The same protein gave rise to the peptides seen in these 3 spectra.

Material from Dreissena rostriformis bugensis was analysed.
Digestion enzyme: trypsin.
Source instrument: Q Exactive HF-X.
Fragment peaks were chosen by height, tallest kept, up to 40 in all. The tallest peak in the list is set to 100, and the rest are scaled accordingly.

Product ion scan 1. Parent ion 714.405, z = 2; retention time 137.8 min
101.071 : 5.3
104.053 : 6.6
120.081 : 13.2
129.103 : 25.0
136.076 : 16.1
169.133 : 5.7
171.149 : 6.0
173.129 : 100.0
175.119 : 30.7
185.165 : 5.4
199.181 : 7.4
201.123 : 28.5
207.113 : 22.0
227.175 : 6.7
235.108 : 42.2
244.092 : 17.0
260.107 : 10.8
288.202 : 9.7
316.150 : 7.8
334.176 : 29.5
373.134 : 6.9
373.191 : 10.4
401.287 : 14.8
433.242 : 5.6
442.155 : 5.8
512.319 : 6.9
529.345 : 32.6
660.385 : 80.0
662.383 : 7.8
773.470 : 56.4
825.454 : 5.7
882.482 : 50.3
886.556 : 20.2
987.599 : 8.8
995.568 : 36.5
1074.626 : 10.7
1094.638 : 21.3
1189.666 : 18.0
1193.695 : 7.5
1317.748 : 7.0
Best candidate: AYVVLGQYLVFR - 99%
Annotation: y_1 at 175.119, y_6 at 825.454, y_7 at 882.482, y_8 at 995.568, y_9 at 1094.638, y_10 at 1193.695, b_2 at 235.108, b_3 at 334.176, b_4 at 433.242, a_2 at 207.113, immonium Q at 101.071, immonium F at 120.081, immonium Y at 136.076

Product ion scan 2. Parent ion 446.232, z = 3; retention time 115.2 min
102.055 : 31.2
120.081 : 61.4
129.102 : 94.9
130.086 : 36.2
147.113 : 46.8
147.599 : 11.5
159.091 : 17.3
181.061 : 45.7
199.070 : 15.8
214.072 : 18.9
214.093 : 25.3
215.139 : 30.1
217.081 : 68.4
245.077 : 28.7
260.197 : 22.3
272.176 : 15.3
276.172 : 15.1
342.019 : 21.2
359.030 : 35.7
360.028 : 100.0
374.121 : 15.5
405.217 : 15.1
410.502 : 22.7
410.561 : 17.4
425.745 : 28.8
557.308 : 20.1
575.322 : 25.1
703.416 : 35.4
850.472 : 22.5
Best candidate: DEELFKEWLK - 99%
Annotation: y_1 at 147.113, y_2 at 260.197, y_4 at 575.322, y_5 at 703.416, y_6^2 at 425.745, b_2 at 245.077, b_3 at 374.121, y_1-H2O at 129.102, y_1-NH3 at 130.086, y_4-H2O at 557.308, a_2 at 217.081, int. FK at 276.172, int. FKE at 405.217, immonium E at 102.055, immonium F at 120.081, immonium W at 159.091

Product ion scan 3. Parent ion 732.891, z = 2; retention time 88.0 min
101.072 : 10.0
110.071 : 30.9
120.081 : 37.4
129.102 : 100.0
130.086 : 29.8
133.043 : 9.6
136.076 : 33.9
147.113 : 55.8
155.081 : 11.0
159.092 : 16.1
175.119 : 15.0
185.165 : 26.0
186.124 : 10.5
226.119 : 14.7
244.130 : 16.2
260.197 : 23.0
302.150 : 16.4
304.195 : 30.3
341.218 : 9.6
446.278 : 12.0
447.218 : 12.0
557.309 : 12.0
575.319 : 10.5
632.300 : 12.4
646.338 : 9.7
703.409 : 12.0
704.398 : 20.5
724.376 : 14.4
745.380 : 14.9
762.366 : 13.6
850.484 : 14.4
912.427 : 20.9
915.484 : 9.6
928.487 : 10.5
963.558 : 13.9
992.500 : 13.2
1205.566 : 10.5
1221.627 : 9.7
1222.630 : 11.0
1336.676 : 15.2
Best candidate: KDEELFKEWLK - 99%
Annotation: y_1 at 147.113, y_2 at 260.197, y_3 at 446.278, y_4 at 575.319, y_5 at 703.409, y_6 at 850.484, y_7 at 963.558, y_10 at 1336.676, b_2 at 244.130, b_6 at 762.366, b_9 at 1205.566, y_1-H2O at 129.102, y_1-NH3 at 130.086, y_4-H2O at 557.309, b_2-H2O at 226.119, parent-NH3^2 at 724.376, immonium F at 120.081, immonium W at 159.092

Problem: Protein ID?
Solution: Barrier-to-autointegration factor 1 (DPMN_093332, A0A9D4L591, Dreissena polymorpha).

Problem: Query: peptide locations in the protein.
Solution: AYVVLGQYLVFR (43-54), KDEELFKEWLK (55-65), DEELFKEWLK (56-65).

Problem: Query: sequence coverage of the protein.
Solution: Sequence coverage is 26% (23 of 90 residues).